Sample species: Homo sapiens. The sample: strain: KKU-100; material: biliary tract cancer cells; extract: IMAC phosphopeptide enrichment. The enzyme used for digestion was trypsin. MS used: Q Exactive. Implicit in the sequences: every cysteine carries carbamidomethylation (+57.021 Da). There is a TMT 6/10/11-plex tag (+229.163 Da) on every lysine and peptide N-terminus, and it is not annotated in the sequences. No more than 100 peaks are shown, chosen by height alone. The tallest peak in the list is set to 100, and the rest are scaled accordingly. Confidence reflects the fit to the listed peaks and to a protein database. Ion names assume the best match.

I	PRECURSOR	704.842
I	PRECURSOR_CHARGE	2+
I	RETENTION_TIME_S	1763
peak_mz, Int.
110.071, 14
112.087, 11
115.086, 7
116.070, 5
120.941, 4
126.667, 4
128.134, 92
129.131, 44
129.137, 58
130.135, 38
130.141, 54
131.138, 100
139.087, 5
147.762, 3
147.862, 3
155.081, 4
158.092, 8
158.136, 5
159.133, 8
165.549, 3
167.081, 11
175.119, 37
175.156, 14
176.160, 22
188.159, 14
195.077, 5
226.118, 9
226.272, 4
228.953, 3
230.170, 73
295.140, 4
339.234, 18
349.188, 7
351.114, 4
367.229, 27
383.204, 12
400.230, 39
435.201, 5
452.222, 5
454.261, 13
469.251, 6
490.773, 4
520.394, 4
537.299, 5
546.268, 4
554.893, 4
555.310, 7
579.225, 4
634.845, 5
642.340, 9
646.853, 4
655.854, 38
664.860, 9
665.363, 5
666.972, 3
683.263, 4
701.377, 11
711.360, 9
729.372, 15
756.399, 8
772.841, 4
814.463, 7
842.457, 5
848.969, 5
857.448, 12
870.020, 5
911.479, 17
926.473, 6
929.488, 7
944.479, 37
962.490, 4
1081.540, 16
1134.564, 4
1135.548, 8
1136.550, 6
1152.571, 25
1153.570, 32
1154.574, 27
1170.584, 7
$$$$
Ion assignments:
| m/z | ion |
|---|---|
| 175.119 | y1 |
| 400.230 | y3 |
| 367.229 | b1 |
| 454.261 | b2 |
| 555.310 | b3 |
| 642.340 | b4 |
| 729.372 | b5 |
| 842.457 | b6 |
| 158.092 | y1-NH3 |
| 383.204 | y3-NH3 |
| 469.251 | y4-H3PO4 |
| 756.399 | y7-H3PO4 |
| 857.448 | y8-H3PO4 |
| 944.479 | y9-H3PO4 |
| 537.299 | b3-H2O |
| 711.360 | b5-H2O |
| 911.479 | b7-H3PO4 |
| 339.234 | a1 |
| 701.377 | a5 |
| 814.463 | a6 |
| 655.854 | p-H3PO4^2+ |
| 226.118 | internal PQ |
| 110.071 | immonium H |
| 112.087 | immonium R-NH3 |
| 230.170 | cleaved tag |
| 128.134 | tag reporter |
| 129.131 | tag reporter |
| 129.137 | tag reporter |
| 130.135 | tag reporter |
| 130.141 | tag reporter |
| 131.138 | tag reporter |
Sequences that fit:
* HSTSSLS[Phospho]PQR, almost certain
Mods: phosphorylation on S7
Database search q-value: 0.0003
Neutral mass: 1407.669 Da
Stretches of unproven order: P8-Q9